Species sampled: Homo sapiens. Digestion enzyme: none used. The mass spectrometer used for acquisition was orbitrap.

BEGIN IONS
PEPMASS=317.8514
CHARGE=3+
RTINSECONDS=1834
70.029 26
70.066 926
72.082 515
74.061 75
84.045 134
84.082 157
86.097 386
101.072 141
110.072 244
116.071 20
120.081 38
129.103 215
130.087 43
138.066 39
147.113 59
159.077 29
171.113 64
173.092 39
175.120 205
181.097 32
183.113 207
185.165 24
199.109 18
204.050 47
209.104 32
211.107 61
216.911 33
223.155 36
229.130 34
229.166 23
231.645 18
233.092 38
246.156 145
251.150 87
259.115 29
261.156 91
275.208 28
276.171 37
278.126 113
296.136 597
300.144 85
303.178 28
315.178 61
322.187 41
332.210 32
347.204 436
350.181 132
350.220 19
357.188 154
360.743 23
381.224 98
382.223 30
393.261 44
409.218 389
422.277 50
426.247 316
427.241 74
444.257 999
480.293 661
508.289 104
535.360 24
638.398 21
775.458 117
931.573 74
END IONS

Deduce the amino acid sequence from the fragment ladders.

For precursor m/z 317.8514 and charge 3+: neutral mass 950.532 Da.

y ladder as read from the C-terminus, with water plus a proton (19.018) as the base:
y1 175.120: +156.102 = R
y2 246.156: +71.036 = A
y3 347.204: +101.048 = T
y4 444.257: +97.053 = P
From the final y ion to the whole peptide (MH+): 507.28 = a gap of unknown composition

The b series is read from the N-terminus and starts from a proton (1.007):
b2 159.077: +158.070 = a gap (could be A + S, or G + T, in either order)
b3 296.136: +137.059 = H
b4 409.218: +113.082 = L/I
b5 508.289: +99.071 = V

From these steps alone: [158.070]HLVPTAR. L stands for leucine or isoleucine, which have the same mass.

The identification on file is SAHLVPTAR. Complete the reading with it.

- SA: calculated 158.069, observed 158.070
The peptide's calculated mass is 950.530 Da.

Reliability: 99%
Annotated peaks: 444.26 y4, 70.07 P immonium, 480.29 a5, 296.14 b3, 72.08 V immonium, 347.20 y3, 409.22 b4, 86.10 L/I immonium, 426.25 y4-H2O, 110.07 H immonium, 175.12 y1, 246.16 y2, 775.46 y7-H2O, 278.13 b3-H2O, 508.29 b5, 381.22 a4, 251.15 HL internal, 74.06 T immonium, 171.11 PT-CO internal, 322.19 AHL internal, 173.09 TA internal, 223.16 HL-CO internal, 229.13 y2-NH3, 209.10 AH internal, 181.10 PT-H2O internal, 159.08 b2, 638.40 y6-H2O, 350.22 HLV internal, 199.11 PT internal